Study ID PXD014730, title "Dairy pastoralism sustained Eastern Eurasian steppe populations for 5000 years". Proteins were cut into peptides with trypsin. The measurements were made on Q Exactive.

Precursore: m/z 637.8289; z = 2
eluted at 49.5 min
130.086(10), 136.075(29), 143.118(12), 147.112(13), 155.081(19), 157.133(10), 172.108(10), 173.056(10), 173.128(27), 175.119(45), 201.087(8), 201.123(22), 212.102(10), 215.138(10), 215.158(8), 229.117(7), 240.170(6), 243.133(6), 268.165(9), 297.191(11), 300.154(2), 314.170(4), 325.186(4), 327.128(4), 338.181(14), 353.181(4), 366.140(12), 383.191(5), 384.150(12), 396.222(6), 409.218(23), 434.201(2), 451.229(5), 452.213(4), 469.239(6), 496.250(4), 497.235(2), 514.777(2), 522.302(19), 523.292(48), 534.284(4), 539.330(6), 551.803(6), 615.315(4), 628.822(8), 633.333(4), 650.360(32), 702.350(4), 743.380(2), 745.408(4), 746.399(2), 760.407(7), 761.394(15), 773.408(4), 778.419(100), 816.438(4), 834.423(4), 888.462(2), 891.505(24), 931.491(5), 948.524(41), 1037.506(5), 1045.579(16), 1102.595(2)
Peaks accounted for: 175.12 (y1+ +R), 338.18 (y2+ +Y), 409.22 (y3+ +A), 522.30 (y4+ +L), 650.36 (y5+ +Q), 778.42 (y6+ +Q), 891.51 (y7+ +I), 948.52 (y8+ +G), 1045.58 (y9+ +P), 523.29 (y9++), 1102.60 (y10+ +G), 551.80 (y10++), 173.06 (b2+ +N[+0.9840]G), 327.13 (b4+ +GP), 384.15 (b5+ +G), 497.24 (b6+ +I), 633.33 (y5-NH3+), 761.39 (y6-NH3+), 931.49 (y8-NH3+), 514.78 (y9-NH3++), 366.14 (b5-H2O+), 469.24 (a6+), 628.82 (prec-H2O++), 155.08 (internal GP), 212.10 (internal GGP), 268.17 (internal PGI), 325.19 (internal GPGI), 396.22 (internal PGIQ), 136.08 (imm Y)
Candidates, best first:
1. N[+0.9840]GGPGIQQLAYR (99%)
Mods: deamidation on N1
Theoretical neutral mass: 1273.6415 Da
Intensity explained: 69%